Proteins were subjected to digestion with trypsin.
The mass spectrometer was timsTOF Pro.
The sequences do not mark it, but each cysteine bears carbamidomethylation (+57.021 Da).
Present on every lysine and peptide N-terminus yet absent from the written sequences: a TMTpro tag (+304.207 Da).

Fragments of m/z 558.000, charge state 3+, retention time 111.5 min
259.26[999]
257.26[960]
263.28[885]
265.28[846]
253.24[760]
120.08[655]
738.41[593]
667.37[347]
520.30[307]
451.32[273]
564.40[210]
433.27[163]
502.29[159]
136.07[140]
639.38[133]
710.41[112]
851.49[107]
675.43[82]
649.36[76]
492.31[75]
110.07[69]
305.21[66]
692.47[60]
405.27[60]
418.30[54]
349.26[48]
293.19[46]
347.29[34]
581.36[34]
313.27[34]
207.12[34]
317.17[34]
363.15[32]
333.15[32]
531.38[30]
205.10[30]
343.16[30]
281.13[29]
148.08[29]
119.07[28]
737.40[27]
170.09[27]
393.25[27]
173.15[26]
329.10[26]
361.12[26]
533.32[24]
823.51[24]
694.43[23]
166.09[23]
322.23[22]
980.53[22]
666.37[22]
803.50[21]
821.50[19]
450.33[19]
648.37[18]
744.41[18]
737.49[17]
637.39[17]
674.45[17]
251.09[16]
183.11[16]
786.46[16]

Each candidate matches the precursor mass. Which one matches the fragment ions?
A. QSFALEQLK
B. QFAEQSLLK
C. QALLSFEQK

Choice A, QSFALEQLK.

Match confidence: firm, 99%
Fragment assignments: 120.08 -> imm. F, 305.21 -> cleaved tag, 405.27 -> a1, 433.27 -> b1, 451.32 -> y1, 492.31 -> a2, 502.29 -> b2-18, 520.30 -> b2, 564.40 -> y2, 639.38 -> a3, 649.36 -> b3-18, 667.37 -> b3, 674.45 -> y3-18, 675.43 -> y3-17, 692.47 -> y3, 710.41 -> a4, 738.41 -> b4, 803.50 -> y4-18, 821.50 -> y4, 851.49 -> b5, 980.53 -> b6